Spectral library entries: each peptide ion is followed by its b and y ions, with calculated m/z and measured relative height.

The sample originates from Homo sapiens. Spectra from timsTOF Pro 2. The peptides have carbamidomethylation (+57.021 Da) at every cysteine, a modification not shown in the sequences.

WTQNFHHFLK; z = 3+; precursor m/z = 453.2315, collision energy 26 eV
407.265|100 [y(3)]
681.383|89 [y(5)]
476.215|78 [b(7)^2]
1070.553|66 [y(8)]
544.324|64 [y(4)]
828.452|53 [y(6)]

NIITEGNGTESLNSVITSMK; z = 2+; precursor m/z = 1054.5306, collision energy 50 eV
466.233|100 [y(4)]
628.330|90 [b(6)]
228.134|86 [b(2)]
799.394|84 [b(8)]
365.185|65 [y(3)]
442.266|63 [b(4)]
571.309|60 [b(5)]
1480.731|51 [y(14)]
1079.577|49 [y(10)]
1208.619|49 [y(11)]
579.317|45 [y(5)]
879.460|43 [y(8)]
341.218|35 [b(3)]
1537.753|28 [y(15)]

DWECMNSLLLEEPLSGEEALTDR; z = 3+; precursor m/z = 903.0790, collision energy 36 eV
658.820|100 [y(12)^2]
302.114|80 [b(2)]
833.400|80 [y(7)]
1149.470|75 [b(9)]
723.341|72 [y(13)^2]
704.357|69 [y(6)]
594.299|67 [y(11)^2]
977.453|66 [y(9)]
779.883|54 [y(14)^2]
1187.590|52 [y(11)]
391.194|50 [y(3)]
489.230|49 [y(9)^2]
722.227|49 [b(5)]
890.421|47 [y(8)]
575.315|40 [y(5)]
591.187|36 [b(4)]
431.156|33 [b(3)]
504.278|32 [y(4)]
923.302|31 [b(7)]
1316.633|30 [y(12)]
993.505|14 [y(18)^2]
1090.537|12 [y(10)]

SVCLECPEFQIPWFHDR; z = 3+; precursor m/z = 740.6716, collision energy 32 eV
857.405|100 [y(6)]
1017.453|56 [y(15)^2]
816.375|54 [y(12)^2]
880.896|54 [y(13)^2]
347.138|51 [b(3)]
937.438|50 [y(14)^2]
427.205|49 [y(3)]
736.359|44 [y(11)^2]
970.489|41 [y(7)]
623.312|32 [y(9)^2]
760.353|30 [y(5)]
1363.602|23 [b(11)]
749.296|22 [b(6)]
975.391|18 [b(8)]
460.222|15 [b(4)]
574.273|14 [y(4)]
1250.518|4 [b(10)]

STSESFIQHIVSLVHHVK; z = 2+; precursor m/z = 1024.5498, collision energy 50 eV
1130.548|100 [b(10)]
918.552|82 [y(8)]
383.240|53 [y(3)]
405.162|52 [b(4)]
1229.616|51 [b(11)]
619.367|48 [y(5)]
752.346|41 [b(7)]
880.405|41 [b(8)]
732.452|40 [y(6)]
1429.732|34 [b(13)]
1168.695|34 [y(10)]
1031.636|32 [y(9)]
520.299|27 [y(4)]
1409.838|27 [y(12)]
819.484|22 [y(7)]
1017.464|22 [b(9)]
1296.754|16 [y(11)]